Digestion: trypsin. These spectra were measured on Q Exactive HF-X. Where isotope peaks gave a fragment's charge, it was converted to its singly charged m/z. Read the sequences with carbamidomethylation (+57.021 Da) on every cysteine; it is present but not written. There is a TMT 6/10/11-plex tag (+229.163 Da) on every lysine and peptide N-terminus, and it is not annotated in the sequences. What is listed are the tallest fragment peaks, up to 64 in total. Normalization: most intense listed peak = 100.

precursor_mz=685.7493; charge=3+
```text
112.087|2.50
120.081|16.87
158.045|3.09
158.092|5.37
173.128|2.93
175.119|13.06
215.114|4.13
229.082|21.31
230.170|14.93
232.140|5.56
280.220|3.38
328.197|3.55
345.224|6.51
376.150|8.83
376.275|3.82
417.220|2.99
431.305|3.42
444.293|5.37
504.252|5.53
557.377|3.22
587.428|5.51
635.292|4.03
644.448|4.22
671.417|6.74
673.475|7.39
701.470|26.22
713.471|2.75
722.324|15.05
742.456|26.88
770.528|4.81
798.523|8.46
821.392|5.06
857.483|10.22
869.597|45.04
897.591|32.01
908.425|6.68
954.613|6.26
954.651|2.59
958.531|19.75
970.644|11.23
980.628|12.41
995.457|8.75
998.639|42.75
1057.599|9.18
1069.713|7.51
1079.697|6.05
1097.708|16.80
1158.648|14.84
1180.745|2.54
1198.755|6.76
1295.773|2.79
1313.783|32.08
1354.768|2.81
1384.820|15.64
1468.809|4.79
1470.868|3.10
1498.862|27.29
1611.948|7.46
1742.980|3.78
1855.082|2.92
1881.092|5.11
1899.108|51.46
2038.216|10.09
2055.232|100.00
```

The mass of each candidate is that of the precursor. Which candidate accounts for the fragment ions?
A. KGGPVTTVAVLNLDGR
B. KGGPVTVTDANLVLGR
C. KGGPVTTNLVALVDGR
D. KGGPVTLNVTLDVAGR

Choice B, KGGPVTVTDANLVLGR. Looking at matched b and y ions, we get 15 for A, 25 for B, 13 for C and 13 for D.

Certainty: secure
Interpreted peaks: 175.119 y1 +R | 232.140 y2 +G | 345.224 y3 +L | 444.293 y4 +V | 557.377 y5 +L | 671.417 y6 +N | 742.456 y7 +A | 857.483 y8 +D | 958.531 y9 +T | 1057.599 y10 +V | 1158.648 y11 +T | 1354.768 y13 +PV | 1468.809 y15 +GG | 587.428 b1 +K | 644.448 b2 +G | 701.470 b3 +G | 798.523 b4 +P | 897.591 b5 +V | 998.639 b6 +T | 1097.708 b7 +V | 1198.755 b8 +T | 1313.783 b9 +D | 1384.820 b10 +A | 1498.862 b11 +N | 1611.948 b12 +L | 158.092 y1-NH3 | 215.114 y2-NH3 | 328.197 y3-NH3 | 980.628 b6-H2O | 1079.697 b7-H2O | 1180.745 b8-H2O | 1295.773 b9-H2O | 673.475 a3 | 770.528 a4 | 869.597 a5 | 970.644 a6 | 1069.713 a7 | 1470.868 a11 | 2055.232 precursor | 112.087 immonium R-NH3 | 230.170 tag ion